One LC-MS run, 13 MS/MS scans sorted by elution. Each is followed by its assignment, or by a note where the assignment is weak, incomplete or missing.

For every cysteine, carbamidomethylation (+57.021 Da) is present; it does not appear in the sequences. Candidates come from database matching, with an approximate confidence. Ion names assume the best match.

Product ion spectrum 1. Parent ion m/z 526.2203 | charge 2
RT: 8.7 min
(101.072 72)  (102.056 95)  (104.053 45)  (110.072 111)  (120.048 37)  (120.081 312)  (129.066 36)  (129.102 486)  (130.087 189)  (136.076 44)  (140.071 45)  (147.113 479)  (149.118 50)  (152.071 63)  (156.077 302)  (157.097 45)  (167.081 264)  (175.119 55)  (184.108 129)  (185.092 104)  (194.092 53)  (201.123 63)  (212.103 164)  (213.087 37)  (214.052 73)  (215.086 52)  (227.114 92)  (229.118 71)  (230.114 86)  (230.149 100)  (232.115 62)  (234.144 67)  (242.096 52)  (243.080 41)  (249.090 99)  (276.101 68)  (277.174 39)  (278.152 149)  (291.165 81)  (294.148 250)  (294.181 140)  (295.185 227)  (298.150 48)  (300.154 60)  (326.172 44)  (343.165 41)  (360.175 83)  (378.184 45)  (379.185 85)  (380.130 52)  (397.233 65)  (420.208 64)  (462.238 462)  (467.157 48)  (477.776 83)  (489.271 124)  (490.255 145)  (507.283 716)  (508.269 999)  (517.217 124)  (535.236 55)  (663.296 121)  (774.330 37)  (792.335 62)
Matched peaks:
101.072,a1+
102.056,Imm-E
104.053,Imm-M
129.102,y1-H2O+
130.087,y1-NH3+
147.113,y1+
234.144,y2+
242.096,b2-H2O+
243.080,b2-NH3+
291.165,y3+
420.208,y4+
535.236,y5+
663.296,y7+
774.330,y8-H2O+
792.335,y8+
Top candidate: QMEGADEGSK (99%)
Modified residues: none
Stretches of unproven order: Q1-M2, G4-A5

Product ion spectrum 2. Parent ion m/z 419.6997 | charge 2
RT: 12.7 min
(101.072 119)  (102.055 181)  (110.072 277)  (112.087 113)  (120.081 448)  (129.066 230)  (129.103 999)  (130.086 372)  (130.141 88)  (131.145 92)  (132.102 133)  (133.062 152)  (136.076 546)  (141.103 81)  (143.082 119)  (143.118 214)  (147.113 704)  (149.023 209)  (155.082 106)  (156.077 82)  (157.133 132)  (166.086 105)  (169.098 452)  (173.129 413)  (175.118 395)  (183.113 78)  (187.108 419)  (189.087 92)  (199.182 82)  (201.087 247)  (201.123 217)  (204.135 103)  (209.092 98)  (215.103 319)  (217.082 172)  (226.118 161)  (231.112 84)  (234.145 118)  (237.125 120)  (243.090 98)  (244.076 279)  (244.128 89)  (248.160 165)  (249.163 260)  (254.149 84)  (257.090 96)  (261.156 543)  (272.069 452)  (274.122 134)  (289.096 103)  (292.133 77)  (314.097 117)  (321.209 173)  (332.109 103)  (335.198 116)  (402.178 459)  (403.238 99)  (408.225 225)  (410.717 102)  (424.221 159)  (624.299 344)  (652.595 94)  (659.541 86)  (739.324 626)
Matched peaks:
102.055,Imm-E
120.081,Imm-F
129.103,y1-H2O+
130.086,y1-NH3+
147.113,y1+
187.108,a2+
215.103,b2+
244.128,y2-NH3+
261.156,y2+
314.097,internal-DSE-H2O
332.109,internal-DSE
408.225,y3+
624.299,y5+
739.324,y6+
Top candidate: VDSEFNK (85%)
Modified residues: none
Stretches of unproven order: S3-E4

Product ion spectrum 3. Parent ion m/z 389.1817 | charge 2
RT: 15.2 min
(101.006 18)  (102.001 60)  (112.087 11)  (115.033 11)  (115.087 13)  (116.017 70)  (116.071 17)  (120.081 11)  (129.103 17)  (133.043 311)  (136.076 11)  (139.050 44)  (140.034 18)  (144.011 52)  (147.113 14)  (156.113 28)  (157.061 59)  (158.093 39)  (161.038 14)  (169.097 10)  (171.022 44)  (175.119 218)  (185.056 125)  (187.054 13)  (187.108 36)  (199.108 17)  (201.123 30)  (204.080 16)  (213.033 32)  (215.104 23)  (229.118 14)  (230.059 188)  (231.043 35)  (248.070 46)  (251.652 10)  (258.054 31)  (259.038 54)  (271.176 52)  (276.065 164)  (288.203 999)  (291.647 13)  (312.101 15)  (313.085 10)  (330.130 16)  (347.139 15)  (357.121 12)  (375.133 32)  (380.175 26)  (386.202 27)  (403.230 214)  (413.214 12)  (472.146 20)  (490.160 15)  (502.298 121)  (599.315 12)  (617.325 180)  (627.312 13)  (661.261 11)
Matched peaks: no assignments
Top candidate: unassigned

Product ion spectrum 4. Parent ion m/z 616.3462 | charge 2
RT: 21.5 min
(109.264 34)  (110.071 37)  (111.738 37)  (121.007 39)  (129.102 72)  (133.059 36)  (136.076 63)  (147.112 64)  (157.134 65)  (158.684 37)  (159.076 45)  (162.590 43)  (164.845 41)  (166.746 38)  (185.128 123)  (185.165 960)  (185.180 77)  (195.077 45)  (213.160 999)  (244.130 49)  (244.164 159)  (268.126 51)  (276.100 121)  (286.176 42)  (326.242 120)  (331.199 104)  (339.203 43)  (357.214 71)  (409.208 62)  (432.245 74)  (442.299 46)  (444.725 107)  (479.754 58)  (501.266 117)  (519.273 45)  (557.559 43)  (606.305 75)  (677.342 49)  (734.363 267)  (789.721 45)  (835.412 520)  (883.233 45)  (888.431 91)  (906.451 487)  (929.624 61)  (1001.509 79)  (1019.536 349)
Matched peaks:
129.102,y1-H2O+
147.112,y1+
157.134,internal-IA-CO
159.076,internal-TG
185.128,internal-IA
185.165,a2+
213.160,b2+
244.164,y2+
286.176,internal-IAT
326.242,b3+
331.199,y3+
409.208,y9-H2O++
432.245,y4+
444.725,y10-H2O++
501.266,y5-H2O+
519.273,y5+
606.305,y6+
677.342,y7+
734.363,y8+
835.412,y9+
888.431,y10-H2O+
906.451,y10+
1001.509,y11-H2O+
1019.536,y11+
Top candidate: LVIATGASSTSPK (99%)
Modified residues: none
Stretches of unproven order: L1-V2

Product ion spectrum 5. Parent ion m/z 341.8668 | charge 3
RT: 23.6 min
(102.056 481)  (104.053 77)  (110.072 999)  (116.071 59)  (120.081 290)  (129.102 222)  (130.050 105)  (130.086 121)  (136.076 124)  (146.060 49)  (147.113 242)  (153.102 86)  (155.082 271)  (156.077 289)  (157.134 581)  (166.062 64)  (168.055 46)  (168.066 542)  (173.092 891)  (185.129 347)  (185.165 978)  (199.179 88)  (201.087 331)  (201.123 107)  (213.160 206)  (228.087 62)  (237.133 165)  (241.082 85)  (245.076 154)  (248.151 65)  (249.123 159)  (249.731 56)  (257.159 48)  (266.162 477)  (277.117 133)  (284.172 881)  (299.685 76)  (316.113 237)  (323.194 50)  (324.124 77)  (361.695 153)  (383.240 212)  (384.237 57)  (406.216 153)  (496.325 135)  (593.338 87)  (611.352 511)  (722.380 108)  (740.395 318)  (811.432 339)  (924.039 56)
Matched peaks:
102.056,Imm-E
110.072,Imm-H
129.102,y1-H2O+
130.086,y1-NH3+
147.113,y1+
157.134,internal-LA-CO
173.092,internal-AE-CO
185.129,internal-LA
185.165,a2+
201.087,internal-AE
213.160,b2+
237.133,internal-VH
245.076,internal-ED
266.162,y2-H2O+
284.172,y2+
316.113,internal-AED
361.695,y6-H2O++
383.240,y3+
406.216,y7++
496.325,y4+
593.338,y5-H2O+
611.352,y5+
722.380,y6-H2O+
740.395,y6+
811.432,y7+
Top candidate: VLAEDLVHK (99%)
Modified residues: none
Stretches of unproven order: V1-L2

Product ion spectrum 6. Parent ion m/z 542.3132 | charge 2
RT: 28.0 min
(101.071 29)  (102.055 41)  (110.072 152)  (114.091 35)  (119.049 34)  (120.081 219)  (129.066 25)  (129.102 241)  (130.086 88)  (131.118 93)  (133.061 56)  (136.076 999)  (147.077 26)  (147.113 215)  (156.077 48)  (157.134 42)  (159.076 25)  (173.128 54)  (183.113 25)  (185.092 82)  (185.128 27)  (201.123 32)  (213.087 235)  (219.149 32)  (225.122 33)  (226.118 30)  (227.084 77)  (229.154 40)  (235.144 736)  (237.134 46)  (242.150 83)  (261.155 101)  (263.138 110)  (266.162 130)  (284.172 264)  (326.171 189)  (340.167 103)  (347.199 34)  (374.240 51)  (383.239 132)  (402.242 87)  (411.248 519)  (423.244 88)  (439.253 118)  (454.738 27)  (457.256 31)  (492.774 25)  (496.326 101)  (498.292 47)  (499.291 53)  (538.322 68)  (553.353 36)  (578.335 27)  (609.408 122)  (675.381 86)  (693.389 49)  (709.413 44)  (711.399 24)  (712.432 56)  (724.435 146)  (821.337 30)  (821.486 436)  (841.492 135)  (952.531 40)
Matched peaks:
110.072,Imm-H
129.102,y1-H2O+
130.086,y1-NH3+
136.076,Imm-Y
147.113,y1+
185.092,internal-PD-CO
213.087,internal-PD
235.144,a2+
237.134,internal-VH
263.138,b2+
266.162,y2-H2O+
284.172,y2+
326.171,internal-PDI
383.239,y3+
402.242,y7-H2O++
411.248,y7++
439.253,internal-PDII
492.774,y8++
496.326,y4+
538.322,internal-PDIIV
609.408,y5+
675.381,internal-PDIIVH
724.435,y6+
821.486,y7+
Top candidate: VYPDIIVHK (99%)
Modified residues: none
Stretches of unproven order: none

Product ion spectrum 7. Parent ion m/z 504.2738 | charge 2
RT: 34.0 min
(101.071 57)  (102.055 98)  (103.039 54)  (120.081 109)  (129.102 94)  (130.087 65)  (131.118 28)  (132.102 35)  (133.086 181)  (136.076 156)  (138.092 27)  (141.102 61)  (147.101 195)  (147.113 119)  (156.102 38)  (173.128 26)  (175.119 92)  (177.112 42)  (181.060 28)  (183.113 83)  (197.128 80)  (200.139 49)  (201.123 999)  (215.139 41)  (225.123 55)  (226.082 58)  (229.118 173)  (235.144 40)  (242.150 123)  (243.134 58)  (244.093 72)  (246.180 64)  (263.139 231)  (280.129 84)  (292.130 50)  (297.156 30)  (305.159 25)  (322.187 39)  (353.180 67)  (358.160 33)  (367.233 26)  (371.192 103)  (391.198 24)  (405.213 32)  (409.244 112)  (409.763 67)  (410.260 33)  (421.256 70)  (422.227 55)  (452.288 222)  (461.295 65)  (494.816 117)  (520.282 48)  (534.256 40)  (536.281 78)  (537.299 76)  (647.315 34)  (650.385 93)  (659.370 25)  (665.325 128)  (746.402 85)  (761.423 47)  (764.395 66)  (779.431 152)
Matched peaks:
101.071,Imm-Q
102.055,Imm-E
129.102,y1-H2O+
130.087,y1-NH3+
136.076,Imm-Y
147.113,y1+
201.123,a2+
229.118,b2+
246.180,y2+
353.180,internal-EIQ-H2O
358.160,b3+
371.192,internal-EIQ
391.198,internal-QYV
405.213,internal-IQY
409.244,y3+
520.282,y4-NH3+
534.256,internal-EIQY
537.299,y4+
650.385,y5+
761.423,y6-H2O+
779.431,y6+
Top candidate: DLEIQYVK (90%)
Modified residues: none
Stretches of unproven order: D1-L2

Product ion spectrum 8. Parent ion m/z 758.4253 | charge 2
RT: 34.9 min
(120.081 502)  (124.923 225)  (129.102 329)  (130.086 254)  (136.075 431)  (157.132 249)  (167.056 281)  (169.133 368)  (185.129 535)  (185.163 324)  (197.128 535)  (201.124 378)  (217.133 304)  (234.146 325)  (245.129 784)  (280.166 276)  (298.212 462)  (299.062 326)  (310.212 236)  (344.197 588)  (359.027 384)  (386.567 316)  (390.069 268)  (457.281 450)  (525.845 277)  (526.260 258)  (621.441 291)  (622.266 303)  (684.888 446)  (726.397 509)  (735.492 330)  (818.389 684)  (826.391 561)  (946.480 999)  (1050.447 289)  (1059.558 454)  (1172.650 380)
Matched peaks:
120.081,Imm-F
129.102,y1-H2O+
130.086,y1-NH3+
169.133,internal-PV-CO
197.128,internal-PV
217.133,a2+
234.146,y2+
245.129,b2+
310.212,internal-PVI
344.197,b3+
457.281,b4+
622.266,y6+
684.888,y13++
818.389,y8+
946.480,y9+
1059.558,y10+
1172.650,y11+
Top candidate: FPVIIKPVDEGSSK (99%)
Modified residues: none
Stretches of unproven order: P7-V8, D9-S12, S13-K14

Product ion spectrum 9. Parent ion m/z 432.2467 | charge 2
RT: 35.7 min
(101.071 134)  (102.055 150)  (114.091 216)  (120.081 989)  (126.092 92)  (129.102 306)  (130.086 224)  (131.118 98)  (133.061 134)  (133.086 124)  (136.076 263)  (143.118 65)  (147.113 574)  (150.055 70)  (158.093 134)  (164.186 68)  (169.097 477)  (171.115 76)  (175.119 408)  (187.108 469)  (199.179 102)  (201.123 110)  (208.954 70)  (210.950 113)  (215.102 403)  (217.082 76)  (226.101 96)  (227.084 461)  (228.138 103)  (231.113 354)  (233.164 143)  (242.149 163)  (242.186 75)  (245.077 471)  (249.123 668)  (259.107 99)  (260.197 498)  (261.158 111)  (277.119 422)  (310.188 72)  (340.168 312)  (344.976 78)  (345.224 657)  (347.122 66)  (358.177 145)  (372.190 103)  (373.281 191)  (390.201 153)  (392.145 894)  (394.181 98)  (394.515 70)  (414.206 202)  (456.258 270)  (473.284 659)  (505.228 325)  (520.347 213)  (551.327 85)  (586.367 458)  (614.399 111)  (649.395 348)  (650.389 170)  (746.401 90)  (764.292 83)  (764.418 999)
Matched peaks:
102.055,Imm-E
120.081,Imm-F
129.102,y1-H2O+
130.086,y1-NH3+
147.113,y1+
187.108,a2+
215.102,b2+
242.186,y2-H2O+
260.197,y2+
372.190,internal-EFL-H2O
373.281,y3+
390.201,internal-EFL
392.145,internal-DEF
505.228,internal-DEFL
520.347,y4+
649.395,y5+
746.401,y6-H2O+
764.418,y6+
Top candidate: VDEFLIK (98%)
Modified residues: none
Stretches of unproven order: none

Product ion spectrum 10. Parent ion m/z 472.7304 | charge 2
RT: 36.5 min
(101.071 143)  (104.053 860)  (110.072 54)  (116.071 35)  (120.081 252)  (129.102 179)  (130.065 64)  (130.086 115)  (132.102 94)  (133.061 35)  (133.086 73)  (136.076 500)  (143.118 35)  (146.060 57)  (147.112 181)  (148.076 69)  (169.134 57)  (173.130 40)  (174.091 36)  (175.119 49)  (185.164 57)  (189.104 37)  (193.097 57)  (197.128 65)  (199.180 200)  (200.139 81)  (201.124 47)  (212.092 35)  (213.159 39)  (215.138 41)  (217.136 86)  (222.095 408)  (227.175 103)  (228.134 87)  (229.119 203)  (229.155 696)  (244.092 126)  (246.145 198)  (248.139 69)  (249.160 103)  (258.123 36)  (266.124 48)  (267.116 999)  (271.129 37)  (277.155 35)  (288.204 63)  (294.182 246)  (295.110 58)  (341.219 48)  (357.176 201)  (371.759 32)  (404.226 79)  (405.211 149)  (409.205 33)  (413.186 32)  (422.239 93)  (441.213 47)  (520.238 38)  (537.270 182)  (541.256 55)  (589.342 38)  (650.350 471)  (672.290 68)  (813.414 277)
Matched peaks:
101.071,Imm-Q
104.053,Imm-M
120.081,Imm-F
129.102,y1-H2O+
130.086,y1-NH3+
136.076,Imm-Y
147.112,y1+
201.124,internal-LD-CO
229.119,internal-LD
244.092,internal-DQ
267.116,a2+
277.155,y2-NH3+
294.182,y2+
295.110,b2+
357.176,internal-LDQ
404.226,y3-H2O+
405.211,y3-NH3+
422.239,y3+
520.238,y4-NH3+
537.270,y4+
650.350,y5+
813.414,y6+
Top candidate: MYLDQFK (98%)
Modified residues: none
Stretches of unproven order: none

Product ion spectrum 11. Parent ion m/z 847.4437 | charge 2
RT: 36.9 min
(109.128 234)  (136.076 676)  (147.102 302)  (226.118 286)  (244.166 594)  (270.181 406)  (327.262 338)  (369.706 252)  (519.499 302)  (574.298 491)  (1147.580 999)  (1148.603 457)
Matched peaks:
136.076,Imm-Y
226.118,internal-PQ
244.166,y2+
270.181,b3+
574.298,y10++
1147.580,y10+
Top candidate: IGVYNPQSSEVIYPK (50%)

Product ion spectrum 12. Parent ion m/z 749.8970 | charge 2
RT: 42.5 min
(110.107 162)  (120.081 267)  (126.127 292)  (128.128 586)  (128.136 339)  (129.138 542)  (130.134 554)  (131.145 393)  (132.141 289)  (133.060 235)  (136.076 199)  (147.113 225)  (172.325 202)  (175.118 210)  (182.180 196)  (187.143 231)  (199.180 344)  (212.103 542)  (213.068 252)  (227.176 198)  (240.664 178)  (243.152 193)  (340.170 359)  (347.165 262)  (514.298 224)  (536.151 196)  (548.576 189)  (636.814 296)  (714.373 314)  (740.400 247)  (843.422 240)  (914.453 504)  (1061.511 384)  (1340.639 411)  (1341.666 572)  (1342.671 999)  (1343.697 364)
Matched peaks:
120.081,Imm-F
175.118,y1+
199.180,a2+
227.176,b2+
514.298,y4+
636.814,y11++
714.373,y6+
843.422,y7+
914.453,b8+
1061.511,y9+
Top candidate: IIPNFAEEAPIER (95%)
Modified residues: none
Stretches of unproven order: P3-N4, F5-A6, P10-E12

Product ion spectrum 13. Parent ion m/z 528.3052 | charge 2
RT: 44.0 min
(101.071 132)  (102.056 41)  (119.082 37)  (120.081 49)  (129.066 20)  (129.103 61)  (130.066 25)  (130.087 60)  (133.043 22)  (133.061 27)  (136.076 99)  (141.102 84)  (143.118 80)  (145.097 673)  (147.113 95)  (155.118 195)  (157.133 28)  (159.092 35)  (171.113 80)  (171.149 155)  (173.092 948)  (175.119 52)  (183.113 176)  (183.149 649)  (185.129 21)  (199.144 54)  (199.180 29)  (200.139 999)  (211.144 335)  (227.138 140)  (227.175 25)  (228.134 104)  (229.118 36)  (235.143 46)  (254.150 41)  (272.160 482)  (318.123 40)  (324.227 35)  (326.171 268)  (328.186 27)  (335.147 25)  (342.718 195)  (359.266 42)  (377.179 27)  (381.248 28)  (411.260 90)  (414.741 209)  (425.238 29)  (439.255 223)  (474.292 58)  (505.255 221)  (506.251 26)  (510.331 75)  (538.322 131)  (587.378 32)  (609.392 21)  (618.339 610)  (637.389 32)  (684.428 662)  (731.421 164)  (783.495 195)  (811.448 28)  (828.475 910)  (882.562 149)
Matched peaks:
133.043,Imm-C(cam)
175.119,y1+
200.139,a2+
228.134,b2+
318.123,y2-NH3+
324.227,internal-IPI
335.147,y2+
381.248,internal-PILG
414.741,y7++
505.255,y4+
618.339,y5+
731.421,y6+
811.448,y7-NH3+
828.475,y7+
Top candidate: NIPILGICR (95%)
Modified residues: only the fixed ones
Stretches of unproven order: N1-I2, G6-I7

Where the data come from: Cleaved with trypsin. The spectra come from Q Exactive HF, and fragmentation was by HCD.